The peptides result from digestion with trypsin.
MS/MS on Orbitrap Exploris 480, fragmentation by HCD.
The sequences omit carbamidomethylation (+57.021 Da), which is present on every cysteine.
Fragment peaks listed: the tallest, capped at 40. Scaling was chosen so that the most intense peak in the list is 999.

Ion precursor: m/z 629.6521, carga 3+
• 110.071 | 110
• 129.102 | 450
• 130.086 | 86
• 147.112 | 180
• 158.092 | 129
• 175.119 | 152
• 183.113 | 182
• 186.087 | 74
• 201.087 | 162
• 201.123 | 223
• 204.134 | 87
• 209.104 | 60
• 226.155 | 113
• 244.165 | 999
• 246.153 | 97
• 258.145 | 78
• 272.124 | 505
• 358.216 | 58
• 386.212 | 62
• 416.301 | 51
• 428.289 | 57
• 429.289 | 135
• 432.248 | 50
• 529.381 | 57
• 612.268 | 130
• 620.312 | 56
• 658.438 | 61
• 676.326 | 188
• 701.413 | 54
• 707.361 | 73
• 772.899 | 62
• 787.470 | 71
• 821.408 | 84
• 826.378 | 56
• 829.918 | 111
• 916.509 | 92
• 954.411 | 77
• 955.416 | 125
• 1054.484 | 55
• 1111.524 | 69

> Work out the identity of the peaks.
147.112 y1 +K, 416.301 y3 +LR, 529.381 y4 +L, 787.470 y6 +EE, 916.509 y7 +E, 772.899 y12 2+, 829.918 y13 2+ +N, 129.102 y1-H2O, 130.086 y1-NH3, 707.361 y11-NH3 2+, 821.408 y13-NH3 2+, 954.411 b8-NH3, 201.123 a2

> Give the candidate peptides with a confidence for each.
EVNNQEEKEEELLRK
Confidence in the match: firm

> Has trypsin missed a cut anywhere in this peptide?
2; cleavage was missed after K8 and R14.